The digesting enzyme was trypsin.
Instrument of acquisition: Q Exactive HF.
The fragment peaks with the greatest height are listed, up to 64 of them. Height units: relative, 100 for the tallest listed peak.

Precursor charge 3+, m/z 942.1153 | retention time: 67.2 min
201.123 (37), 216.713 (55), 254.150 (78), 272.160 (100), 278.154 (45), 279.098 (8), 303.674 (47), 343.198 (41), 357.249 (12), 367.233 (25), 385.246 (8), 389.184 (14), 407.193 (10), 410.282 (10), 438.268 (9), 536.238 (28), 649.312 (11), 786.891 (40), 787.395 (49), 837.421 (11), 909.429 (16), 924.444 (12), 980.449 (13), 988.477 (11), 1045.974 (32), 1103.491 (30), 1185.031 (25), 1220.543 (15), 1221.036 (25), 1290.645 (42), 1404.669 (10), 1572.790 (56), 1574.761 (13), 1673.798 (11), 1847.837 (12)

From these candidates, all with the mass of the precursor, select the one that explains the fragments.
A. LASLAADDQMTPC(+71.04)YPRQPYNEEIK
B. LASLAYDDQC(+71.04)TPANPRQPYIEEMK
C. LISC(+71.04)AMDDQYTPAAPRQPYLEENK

LASLAYDDQC(+71.04)TPANPRQPYIEEMK (B). Matched b and y ions stand at 4 for A, 19 for B and 0 for C.

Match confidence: 0.90
Annotation: 201.123: int SL | 254.150: b3-H2O | 272.160: b3 | 278.154: y2 | 279.098: int YD | 343.198: int ASLA | 357.249: a4 | 367.233: b4-H2O | 385.246: b4 | 389.184: y3-H2O | 407.193: y3 | 438.268: b5-H2O | 536.238: y4 | 649.312: y5 | 786.891: y13²⁺ | 787.395: y13²⁺ M+1 | 837.421: y14²⁺ | 909.429: y7 | 924.444: y15²⁺ | 988.477: y16²⁺ | 1045.974: y17²⁺ | 1103.491: y18²⁺ | 1185.031: y19²⁺ | 1220.543: y20²⁺ | 1221.036: y20²⁺ M+1 | 1290.645: y10 | 1404.669: y11 | 1572.790: y13 | 1673.798: y14